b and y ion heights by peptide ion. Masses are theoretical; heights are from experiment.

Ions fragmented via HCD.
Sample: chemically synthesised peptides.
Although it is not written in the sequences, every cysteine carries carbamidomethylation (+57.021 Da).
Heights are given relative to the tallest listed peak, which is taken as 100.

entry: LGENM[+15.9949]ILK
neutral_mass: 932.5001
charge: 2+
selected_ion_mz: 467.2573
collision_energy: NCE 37
ions:
  147.113: 60  # y_1
  171.113: 55  # b_2
  260.197: 60  # y_2
  300.155: 6  # b_3
  373.281: 26  # y_3
  414.198: 8  # b_4
  520.316: 11  # y_4
  561.234: 30  # b_5
  634.359: 28  # y_5
  674.318: 8  # b_6
  763.402: 17  # y_6
  820.423: 100  # y_7

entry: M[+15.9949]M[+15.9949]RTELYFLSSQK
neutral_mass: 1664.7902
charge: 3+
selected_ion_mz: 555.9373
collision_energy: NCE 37
ions:
  147.113: 38  # y_1
  275.171: 24  # y_2
  341.138: 31  # b_5++
  362.203: 42  # y_3
  397.680: 15  # b_6++
  449.235: 100  # y_4
  479.212: 4  # b_7++
  552.227: 4  # b_4
  562.320: 85  # y_5
  681.269: 95  # b_5
  709.388: 76  # y_6
  794.354: 73  # b_6
  872.451: 25  # y_7
  957.417: 33  # b_7

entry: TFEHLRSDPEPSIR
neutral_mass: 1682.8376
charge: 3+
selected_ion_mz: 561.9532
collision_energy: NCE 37
ions:
  175.119: 17  # y_1
  236.648: 5  # y_4++
  249.123: 16  # b_2
  288.203: 2  # y_2
  375.235: 5  # y_3
  436.225: 3  # b_7++
  472.288: 72  # y_4
  493.738: 13  # b_8++
  515.225: 3  # b_4
  528.775: 5  # y_9++
  585.317: 16  # y_10++
  601.330: 3  # y_5
  653.847: 30  # y_11++
  698.383: 100  # y_6
  718.368: 35  # y_12++
  791.902: 8  # y_13++
  813.410: 2  # y_7
  900.442: 4  # y_8
  986.469: 6  # b_8

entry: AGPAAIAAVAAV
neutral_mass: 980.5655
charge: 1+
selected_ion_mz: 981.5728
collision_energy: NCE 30
ions:
  226.119: 7  # b_3
  260.160: 2  # y_3
  297.156: 20  # b_4
  368.193: 74  # b_5
  481.277: 57  # b_6
  501.303: 1  # y_6
  552.314: 68  # b_7
  623.351: 100  # b_8
  722.420: 51  # b_9
  793.457: 30  # b_10
  864.494: 9  # b_11

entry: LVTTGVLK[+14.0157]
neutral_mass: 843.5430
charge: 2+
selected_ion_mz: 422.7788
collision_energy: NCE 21
ions:
  213.160: 34  # b_2
  314.207: 2  # b_3
  316.703: 3  # y_6++
  430.302: 4  # y_4
  531.350: 6  # y_5
  632.398: 100  # y_6
  731.466: 8  # y_7